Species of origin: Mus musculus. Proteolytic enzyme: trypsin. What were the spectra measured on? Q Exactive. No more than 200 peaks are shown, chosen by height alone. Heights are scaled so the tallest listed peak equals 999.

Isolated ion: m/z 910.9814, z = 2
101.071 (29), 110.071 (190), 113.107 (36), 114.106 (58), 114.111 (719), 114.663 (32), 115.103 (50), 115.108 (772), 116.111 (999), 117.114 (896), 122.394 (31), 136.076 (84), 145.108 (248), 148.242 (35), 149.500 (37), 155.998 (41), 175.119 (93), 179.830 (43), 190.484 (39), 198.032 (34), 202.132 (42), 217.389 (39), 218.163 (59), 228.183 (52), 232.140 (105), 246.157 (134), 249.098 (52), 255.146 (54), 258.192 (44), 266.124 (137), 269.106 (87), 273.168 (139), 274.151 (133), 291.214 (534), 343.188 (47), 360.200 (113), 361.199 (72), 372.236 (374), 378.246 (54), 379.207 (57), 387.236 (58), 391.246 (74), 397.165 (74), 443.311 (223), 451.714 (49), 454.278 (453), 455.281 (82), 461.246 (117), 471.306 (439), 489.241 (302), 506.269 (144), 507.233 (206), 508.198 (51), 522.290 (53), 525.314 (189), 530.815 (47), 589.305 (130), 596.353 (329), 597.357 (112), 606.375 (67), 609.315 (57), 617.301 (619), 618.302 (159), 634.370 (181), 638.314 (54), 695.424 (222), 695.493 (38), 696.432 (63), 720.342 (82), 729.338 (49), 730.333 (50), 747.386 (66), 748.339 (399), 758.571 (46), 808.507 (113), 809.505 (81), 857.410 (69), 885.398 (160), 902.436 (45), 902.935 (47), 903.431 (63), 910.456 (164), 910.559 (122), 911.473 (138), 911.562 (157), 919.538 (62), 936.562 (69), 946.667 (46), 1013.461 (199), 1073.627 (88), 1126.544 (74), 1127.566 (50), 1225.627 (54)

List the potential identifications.
(+144.10)-TNEQMHQLVAAYK(+144.10) (99%)

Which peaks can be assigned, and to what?
imm Q 101.071, imm H 110.071, tag reporter 114.106, tag reporter 114.111, tag reporter 115.103, tag reporter 115.108, tag reporter 116.111, tag reporter 117.114, imm Y 136.076, whole tag 145.108, a1 218.163, b1 246.157, internal HQ 266.124, internal MH 269.106, y1 291.214, b2 360.200, internal HQL 379.207, internal QMH 397.165, y2 454.278, y2 13C 455.281, a3 461.246, b3 489.241, b7^2+ 507.233, y3 525.314, a4 589.305, y4 596.353, y4 13C 597.357, b4 617.301, b4 13C 618.302, y5 695.424, y5 13C 696.432, a5 720.342, b5-H2O 730.333, b5 748.339, y6 808.507, y6 13C 809.505, a6 857.410, b6 885.398, y7-NH3 919.538, y7 936.562, b7 1013.461, y8 1073.627, b8 1126.544, b9 1225.627

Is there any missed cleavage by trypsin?
No missed sites.

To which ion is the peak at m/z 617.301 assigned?
The peak at m/z 617.301 is assigned to b4, which represents the first 4 residues (TNEQ), charge 1+.